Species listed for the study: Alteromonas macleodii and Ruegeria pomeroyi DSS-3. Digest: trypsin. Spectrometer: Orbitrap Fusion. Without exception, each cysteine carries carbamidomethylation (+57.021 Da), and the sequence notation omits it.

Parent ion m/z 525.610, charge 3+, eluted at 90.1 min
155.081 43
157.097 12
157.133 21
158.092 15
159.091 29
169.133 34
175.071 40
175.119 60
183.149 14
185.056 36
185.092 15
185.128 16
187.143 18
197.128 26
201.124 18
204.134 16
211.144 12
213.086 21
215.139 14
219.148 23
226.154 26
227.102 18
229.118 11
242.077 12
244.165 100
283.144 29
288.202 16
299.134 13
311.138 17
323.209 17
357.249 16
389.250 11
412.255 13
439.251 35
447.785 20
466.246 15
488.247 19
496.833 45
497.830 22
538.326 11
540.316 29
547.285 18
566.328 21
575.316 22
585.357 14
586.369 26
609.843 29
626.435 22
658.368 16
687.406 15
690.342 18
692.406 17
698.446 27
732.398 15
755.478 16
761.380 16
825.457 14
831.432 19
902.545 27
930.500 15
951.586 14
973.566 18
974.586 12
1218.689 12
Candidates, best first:
* DSGPSGTAFEIRLPK 99%
Modifications: none; Elemental formula: C69H111N19O23; Share of listed intensity explained: 30%; Backbone bonds with an ion: 8 of 14; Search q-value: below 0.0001; Observed mass: 1573.808 Da
Annotation:
155.081 43 ?
157.097 12 ?
157.133 21 ?
158.092 15 ?
159.091 29 ?
169.133 34 ?
175.071 40 a2
175.119 60 ?
183.149 14 ?
185.056 36 b2-H2O
185.092 15 ?
185.128 16 ?
187.143 18 ?
197.128 26 ?
201.124 18 ?
204.134 16 ?
211.144 12 ?
213.086 21 ?
215.139 14 ?
219.148 23 ?
226.154 26 y2-H2O
227.102 18 ?
229.118 11 ?
242.077 12 b3-H2O
244.165 100 y2
283.144 29 ?
288.202 16 ?
299.134 13 internal-GPSG
311.138 17 ?
323.209 17 ?
357.249 16 y3
389.250 11 ?
412.255 13 ?
439.251 35 y12³⁺
447.785 20 ?
466.246 15 ?
488.247 19 ?
496.833 45 ?
497.830 22 ?
538.326 11 ?
540.316 29 ?
547.285 18 ?
566.328 21 y10²⁺
575.316 22 ?
585.357 14 ?
586.369 26 ?
609.843 29 y11²⁺
626.435 22 y5
658.368 16 y12²⁺
687.406 15 ?
690.342 18 ?
692.406 17 ?
698.446 27 ?
732.398 15 ?
755.478 16 y6
761.380 16 ?
825.457 14 ?
831.432 19 ?
902.545 27 y7
930.500 15 ?
951.586 14 ?
973.566 18 ?
974.586 12 ?
1218.689 12 y11
Likely also present: VEADLDGLADADTIR, 3+, precursor 525.26. Ions: y1 175.12, b2 229.12, y2 288.20, y3 389.25, y5 575.32, y6 690.34, y7 761.38